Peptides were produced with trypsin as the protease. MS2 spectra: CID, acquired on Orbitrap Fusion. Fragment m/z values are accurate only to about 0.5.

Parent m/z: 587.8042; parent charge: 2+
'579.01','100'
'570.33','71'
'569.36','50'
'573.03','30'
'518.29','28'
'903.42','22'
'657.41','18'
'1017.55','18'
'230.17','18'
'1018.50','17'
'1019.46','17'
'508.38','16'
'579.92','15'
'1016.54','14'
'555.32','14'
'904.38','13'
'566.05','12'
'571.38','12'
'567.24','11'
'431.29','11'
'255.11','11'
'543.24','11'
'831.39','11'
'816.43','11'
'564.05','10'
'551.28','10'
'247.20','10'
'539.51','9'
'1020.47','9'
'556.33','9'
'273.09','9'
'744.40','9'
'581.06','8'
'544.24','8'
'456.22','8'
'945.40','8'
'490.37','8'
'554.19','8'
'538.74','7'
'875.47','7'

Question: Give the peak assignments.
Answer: 579.01 -> precursor-18(2+), 518.29 -> b3, 903.42 -> b7, 657.41 -> y6, 904.38 -> b7 isotope, 431.29 -> b2, 255.11 -> y2-17, 543.24 -> y5-17, 831.39 -> y8, 816.43 -> b6, 744.40 -> y7, 490.37 -> a3, 875.47 -> a7

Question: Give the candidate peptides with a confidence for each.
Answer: (+229.16)-NSSPNSSPR - high, 99%